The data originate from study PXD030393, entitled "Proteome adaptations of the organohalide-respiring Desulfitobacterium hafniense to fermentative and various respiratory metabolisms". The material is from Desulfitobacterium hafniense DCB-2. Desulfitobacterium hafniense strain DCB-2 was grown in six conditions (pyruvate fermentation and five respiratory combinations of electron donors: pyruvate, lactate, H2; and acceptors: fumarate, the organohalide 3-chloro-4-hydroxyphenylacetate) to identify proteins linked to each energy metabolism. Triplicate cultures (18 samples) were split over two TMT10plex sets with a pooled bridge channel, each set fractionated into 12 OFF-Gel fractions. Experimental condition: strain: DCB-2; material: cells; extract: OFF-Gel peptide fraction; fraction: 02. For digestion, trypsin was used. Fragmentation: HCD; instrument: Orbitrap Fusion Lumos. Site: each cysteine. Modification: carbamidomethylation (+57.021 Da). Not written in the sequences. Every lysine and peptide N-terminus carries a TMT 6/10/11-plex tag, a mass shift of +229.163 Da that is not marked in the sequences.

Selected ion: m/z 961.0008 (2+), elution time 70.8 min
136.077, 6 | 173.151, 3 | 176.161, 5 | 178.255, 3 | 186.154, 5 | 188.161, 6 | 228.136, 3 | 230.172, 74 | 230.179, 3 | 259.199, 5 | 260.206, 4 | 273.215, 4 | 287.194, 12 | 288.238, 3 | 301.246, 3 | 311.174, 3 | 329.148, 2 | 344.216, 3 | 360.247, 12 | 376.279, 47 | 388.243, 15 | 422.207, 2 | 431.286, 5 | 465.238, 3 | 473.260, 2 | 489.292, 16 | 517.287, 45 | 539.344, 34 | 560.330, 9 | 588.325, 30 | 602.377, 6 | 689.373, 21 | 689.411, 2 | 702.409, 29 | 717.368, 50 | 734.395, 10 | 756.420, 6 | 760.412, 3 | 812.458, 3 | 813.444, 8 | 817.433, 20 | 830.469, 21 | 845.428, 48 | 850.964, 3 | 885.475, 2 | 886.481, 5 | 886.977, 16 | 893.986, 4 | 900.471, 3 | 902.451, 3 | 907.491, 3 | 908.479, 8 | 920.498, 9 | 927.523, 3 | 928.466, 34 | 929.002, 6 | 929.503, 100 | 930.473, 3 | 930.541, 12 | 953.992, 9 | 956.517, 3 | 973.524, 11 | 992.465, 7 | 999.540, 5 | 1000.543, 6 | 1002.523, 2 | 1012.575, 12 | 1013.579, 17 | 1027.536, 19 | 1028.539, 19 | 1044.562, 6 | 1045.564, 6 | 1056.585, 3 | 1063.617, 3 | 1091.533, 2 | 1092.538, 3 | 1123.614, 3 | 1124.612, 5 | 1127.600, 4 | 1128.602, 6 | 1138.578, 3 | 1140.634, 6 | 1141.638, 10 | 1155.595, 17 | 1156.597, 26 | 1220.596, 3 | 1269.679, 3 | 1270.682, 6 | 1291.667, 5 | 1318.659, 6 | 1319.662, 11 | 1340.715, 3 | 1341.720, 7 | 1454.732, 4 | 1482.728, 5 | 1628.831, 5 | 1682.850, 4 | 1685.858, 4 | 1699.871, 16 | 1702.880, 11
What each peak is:
376.279,y(1) +K
539.344,y(2) +Y
702.409,y(3) +Y
830.469,y(4) +Q
287.194,b(1) +G
388.243,b(2) +T
517.287,b(3) +E
588.325,b(4) +A
717.368,b(5) +E
845.428,b(6) +Q
992.465,b(7) +M(ox)
1091.533,b(8) +V
812.458,y(4)-18
813.444,y(4)-17
1012.575,y(6)-64
1140.634,y(7)-64
1269.679,y(8)-64
1340.715,y(9)-64
928.466,b(7)-64
1027.536,b(8)-64
1155.595,b(9)-64
1318.659,b(10)-64
259.199,a(1)
360.247,a(2)
489.292,a(3)
560.330,a(4)
689.373,a(5)
817.433,a(6)
929.002,precursor-64(2+)
329.148,internal AEQ
136.077,immonium Y
230.172,tag ion
1028.539,b(8)-64 13C
1092.538,b(8) 13C
Match: GTEAEQM(ox)VQYYK (0.99)
Modified residues: oxidation on M7; Molecular formula: C79[13C]8H135N17[15N]2O27S; Monoisotopic mass: 1919.9705 Da; Mass error: +8.6 ppm; Share of listed intensity explained: 58%; Cleavages seen: 11 of 11; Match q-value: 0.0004; Protein: Methylenetetrahydrofolate reductase (Dhaf_0077, B8FY41); Residues: 173-184; Measured neutral mass: 1919.987 Da; Residues the ladder does not order: none